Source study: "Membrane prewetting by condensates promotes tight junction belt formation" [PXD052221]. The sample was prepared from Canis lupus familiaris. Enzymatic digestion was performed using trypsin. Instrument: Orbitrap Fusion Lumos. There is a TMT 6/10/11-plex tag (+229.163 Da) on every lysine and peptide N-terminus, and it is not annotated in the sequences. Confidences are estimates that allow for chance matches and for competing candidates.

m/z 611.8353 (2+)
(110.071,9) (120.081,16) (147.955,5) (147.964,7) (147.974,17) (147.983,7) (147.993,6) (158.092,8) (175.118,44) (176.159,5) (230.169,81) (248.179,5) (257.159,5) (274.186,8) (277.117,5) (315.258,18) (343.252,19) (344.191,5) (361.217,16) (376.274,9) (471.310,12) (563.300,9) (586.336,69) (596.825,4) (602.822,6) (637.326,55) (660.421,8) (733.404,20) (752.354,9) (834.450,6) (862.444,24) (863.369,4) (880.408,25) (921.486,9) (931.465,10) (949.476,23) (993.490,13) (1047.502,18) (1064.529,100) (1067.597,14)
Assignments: 230.169 (cleaved tag), 586.336 (b3), 637.326 (y5), 175.118 (y1), 880.408 (y7), 862.444 (b5), 949.476 (b6), 733.404 (b4), 343.252 (b1), 315.258 (a1), 120.081 (immonium F), 361.217 (y3), 471.310 (b2), 931.465 (b6-H2O), 921.486 (a6), 752.354 (y6), 158.092 (y1-NH3), 274.186 (y2), 834.450 (a5), 602.822 (prec-H2O++), 257.159 (y2-NH3), 277.117 (int. FE), 344.191 (y3-NH3)
Candidate peptides:
1. IQDFESVR	0.99
Formula: C51[13C]4H88N13[15N]O17; Theoretical neutral mass: 1221.6556 Da; Precursor error: +0.3 ppm; Matched intensity: 67%; Source protein: Adhesion G protein-coupled receptor F1 (ADGRF1, A0A8C0SKA0); Location: 210-217; Measured neutral mass: 1221.656 Da; Order not shown by the fragments: none